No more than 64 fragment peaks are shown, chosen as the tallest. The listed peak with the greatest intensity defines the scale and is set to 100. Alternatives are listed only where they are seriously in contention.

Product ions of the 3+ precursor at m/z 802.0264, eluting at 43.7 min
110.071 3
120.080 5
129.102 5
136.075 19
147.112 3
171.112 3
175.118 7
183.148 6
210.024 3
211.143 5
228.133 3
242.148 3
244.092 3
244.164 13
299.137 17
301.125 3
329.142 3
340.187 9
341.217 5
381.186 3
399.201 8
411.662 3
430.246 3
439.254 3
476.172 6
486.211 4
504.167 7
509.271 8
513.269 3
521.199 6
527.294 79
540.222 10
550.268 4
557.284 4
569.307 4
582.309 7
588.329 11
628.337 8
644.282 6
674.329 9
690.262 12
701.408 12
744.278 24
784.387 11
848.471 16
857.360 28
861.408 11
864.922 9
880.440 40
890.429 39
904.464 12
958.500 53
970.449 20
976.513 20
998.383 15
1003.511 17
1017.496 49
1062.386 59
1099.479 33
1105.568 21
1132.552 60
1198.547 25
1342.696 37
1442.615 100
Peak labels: y1 (147.112), y3 (430.246), y4 (527.294), y5 (628.337), y7 (890.429), y8 (1003.511), y9 (1132.552), y11 (1342.696), b2 (301.125), b4 (486.211), b6 (690.262), b9 (1062.386), y1-H2O (129.102), b9-CH4SO (998.383), int(EPI) (340.187), immonium H (110.071), immonium F (120.080), immonium Y (136.075)
ID: YHANGM[Oxidation]DQEPIEIDFTPPWK
Certainty: very high, 98%
Elemental formula: C109H154N26O34S
Calculated mass: 2403.0841 Da
Precursor mass error: -11.1 ppm
Bond coverage: 11 of 19
Source protein: Lysine--tRNA ligase (PPAR00522_LOCUS17326, A0A7S0YMZ5)
Residues whose order the peaks leave open: Y1-H2, A3-N4, G5-M6, D7-E9, P10-I11, D14-F15, P18-W19

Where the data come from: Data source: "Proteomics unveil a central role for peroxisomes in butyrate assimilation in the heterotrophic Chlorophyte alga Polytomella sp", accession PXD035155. The analysed material came from Polytomella sp. SAG 198.80. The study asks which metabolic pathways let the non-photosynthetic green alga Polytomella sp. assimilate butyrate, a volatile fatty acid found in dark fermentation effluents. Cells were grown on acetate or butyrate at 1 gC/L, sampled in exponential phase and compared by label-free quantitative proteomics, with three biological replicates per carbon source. The proteins were cleaved with trypsin. Tandem mass spectra were obtained on Q Exactive HF.